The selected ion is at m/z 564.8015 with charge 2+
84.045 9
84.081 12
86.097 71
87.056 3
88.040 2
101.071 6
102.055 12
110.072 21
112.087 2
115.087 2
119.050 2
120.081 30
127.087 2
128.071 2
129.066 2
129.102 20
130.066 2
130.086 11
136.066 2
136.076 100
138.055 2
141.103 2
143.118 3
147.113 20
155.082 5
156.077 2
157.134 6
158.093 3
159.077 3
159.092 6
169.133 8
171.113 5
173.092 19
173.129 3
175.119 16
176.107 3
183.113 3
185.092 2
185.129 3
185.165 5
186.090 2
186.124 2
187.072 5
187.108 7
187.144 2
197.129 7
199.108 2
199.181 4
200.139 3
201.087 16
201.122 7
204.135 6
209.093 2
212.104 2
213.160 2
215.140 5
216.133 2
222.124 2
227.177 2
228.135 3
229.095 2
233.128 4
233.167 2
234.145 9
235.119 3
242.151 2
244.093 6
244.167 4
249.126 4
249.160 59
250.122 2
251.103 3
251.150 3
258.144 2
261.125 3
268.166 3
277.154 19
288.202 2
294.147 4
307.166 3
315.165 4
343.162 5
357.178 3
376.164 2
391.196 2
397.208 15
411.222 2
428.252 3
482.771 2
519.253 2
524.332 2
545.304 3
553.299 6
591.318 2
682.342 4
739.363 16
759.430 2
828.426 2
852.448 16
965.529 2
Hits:
1. YLLGEGVYSK, tentative
2. YIIGEGVYSK, tentative
I/L variants: identical fragment masses.
Peak identities (top candidate):
  84.045 immonium E-18
  84.081 immonium K-17
  86.097 immonium L/I
  102.055 immonium E
  129.102 y1-18
  130.086 y1-17
  136.076 immonium Y
  143.118 int. LG-28
  147.113 y1
  159.077 int. GE-28
  171.113 int. LG
  187.072 int. GE
  199.181 int. LL-28
  216.133 y2-18
  227.177 int. LL
  234.145 y2
  244.093 int. GEG
  249.160 a2
  251.103 int. YS
  277.154 b2
  343.162 int. GEGV
  357.178 int. LGEG
  397.208 y3
  553.299 y5
  682.342 y6
  739.363 y7
  852.448 y8
  965.529 y9

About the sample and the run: The study's record names Caenorhabditis elegans and Homo sapiens. Protease used: trypsin. Recorded with HCD fragmentation (instrument: Q Exactive HF).